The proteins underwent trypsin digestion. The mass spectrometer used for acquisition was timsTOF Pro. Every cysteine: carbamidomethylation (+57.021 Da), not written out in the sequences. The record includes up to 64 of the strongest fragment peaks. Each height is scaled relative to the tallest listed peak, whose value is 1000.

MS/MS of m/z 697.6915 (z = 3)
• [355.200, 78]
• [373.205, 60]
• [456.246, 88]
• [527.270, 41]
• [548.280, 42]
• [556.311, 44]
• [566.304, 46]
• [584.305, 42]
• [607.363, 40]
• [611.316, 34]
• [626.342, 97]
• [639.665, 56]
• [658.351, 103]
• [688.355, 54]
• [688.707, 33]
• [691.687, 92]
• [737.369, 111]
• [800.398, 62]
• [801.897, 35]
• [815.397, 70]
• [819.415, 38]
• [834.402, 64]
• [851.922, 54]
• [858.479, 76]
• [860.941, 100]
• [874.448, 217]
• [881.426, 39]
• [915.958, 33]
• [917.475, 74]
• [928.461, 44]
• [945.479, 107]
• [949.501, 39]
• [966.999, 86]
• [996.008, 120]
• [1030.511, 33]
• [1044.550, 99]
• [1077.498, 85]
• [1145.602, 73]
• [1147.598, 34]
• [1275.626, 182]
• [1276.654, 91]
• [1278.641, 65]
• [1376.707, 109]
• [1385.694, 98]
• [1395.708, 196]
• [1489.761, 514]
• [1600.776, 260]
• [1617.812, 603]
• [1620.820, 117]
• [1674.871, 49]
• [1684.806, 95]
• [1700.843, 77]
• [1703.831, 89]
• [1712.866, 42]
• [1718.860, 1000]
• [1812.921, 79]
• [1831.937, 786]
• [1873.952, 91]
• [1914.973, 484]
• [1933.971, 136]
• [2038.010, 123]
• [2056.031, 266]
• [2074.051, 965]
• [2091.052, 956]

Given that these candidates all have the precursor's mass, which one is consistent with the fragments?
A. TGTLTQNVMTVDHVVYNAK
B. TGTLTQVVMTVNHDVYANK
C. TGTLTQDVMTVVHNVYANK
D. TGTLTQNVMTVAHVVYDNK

Candidate D.

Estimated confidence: 0.99
Labelled peaks: b4-18 = 355.200; b4 = 373.205; b5-18 = 456.246; b6-18 = 584.305; y16^3 = 611.316; y12^2 = 688.355; prec-18^3 = 691.687; y14-18^2 = 800.398; y7 = 874.448; b17^2 = 915.958; b9-18 = 928.461; y8 = 945.479; y17^2 = 966.999; y9 = 1044.550; y10 = 1145.602; y11 = 1276.654; y13 = 1489.761; y14-17 = 1600.776; y14 = 1617.812; y15-18 = 1700.843; y15 = 1718.860; b17-18 = 1812.921; y16 = 1831.937; y17-18 = 1914.973; prec = 2091.052